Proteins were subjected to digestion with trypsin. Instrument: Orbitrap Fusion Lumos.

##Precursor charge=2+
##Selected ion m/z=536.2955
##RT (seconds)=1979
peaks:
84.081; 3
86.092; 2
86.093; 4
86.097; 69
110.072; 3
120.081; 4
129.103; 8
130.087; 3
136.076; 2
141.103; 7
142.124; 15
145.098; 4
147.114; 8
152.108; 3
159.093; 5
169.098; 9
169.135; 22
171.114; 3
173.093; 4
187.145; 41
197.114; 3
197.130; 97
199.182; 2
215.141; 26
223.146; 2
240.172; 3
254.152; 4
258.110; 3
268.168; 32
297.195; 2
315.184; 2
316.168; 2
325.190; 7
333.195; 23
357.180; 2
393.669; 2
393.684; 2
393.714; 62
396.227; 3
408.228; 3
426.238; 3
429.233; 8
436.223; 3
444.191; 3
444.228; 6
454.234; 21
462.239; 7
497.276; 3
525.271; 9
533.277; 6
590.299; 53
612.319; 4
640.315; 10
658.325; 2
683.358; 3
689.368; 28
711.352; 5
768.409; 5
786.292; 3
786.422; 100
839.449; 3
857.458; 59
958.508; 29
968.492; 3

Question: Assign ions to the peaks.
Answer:
| m/z | ion |
|---|---|
| 147.114 | y1 +K |
| 333.195 | y2 +W |
| 462.239 | y3 +E |
| 533.277 | y4 +A |
| 590.299 | y5 +G |
| 689.368 | y6 +V |
| 786.422 | y7 +P |
| 393.714 | y7++ |
| 857.458 | y8 +A |
| 429.233 | y8++ |
| 958.508 | y9 +T |
| 215.141 | b2 +IT |
| 129.103 | y1-H2O |
| 130.087 | y1-NH3 |
| 315.184 | y2-H2O |
| 316.168 | y2-NH3 |
| 444.228 | y3-H2O |
| 768.409 | y7-H2O |
| 839.449 | y8-H2O |
| 197.130 | b2-H2O |
| 268.168 | b3-H2O |
| 187.145 | a2 |
| 141.103 | internal AP-CO |
| 145.098 | internal TA-CO |
| 169.098 | internal AP |
| 173.093 | internal TA |
| 254.152 | internal PVG |
| 258.110 | internal GAE |
| 325.190 | internal APVG |
| 357.180 | internal VGAE |
| 444.191 | internal GAEW |
| 454.234 | internal PVGAE |
| 640.315 | internal PVGAEW |
| 84.081 | imm. K-NH3 |
| 86.097 | imm. L/I |
| 159.093 | imm. W |

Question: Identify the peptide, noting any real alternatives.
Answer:
  ITAPVGAEWK (0.99)